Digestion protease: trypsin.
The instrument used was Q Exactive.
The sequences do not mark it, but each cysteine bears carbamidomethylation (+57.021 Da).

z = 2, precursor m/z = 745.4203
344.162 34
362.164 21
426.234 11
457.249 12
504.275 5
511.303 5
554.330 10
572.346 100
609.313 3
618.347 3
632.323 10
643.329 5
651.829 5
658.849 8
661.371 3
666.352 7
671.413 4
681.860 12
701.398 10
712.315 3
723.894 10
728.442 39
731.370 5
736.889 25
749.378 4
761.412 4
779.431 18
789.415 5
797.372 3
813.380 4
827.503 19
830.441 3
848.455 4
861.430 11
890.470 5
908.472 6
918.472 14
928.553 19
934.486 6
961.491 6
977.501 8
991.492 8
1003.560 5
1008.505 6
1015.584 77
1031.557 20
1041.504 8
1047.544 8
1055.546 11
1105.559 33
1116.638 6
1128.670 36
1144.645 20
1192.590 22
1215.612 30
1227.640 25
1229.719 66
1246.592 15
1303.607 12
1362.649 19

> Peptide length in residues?
Residue count: 14.

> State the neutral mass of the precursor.
Mass (neutral) 1488.826 Da, computed as (m/z − 1.00728) × 2.

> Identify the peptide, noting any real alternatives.
M[Oxidation]ITISTVGVPNTIK
P(correct): 0.99
Not ruled out: none

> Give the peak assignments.
572.346 y5 | 671.413 y6 | 728.442 y7 | 827.503 y8 | 928.553 y9 | 1015.584 y10 | 1128.670 y11 | 1229.719 y12 | 554.330 y5-H2O | 457.249 b4-H2O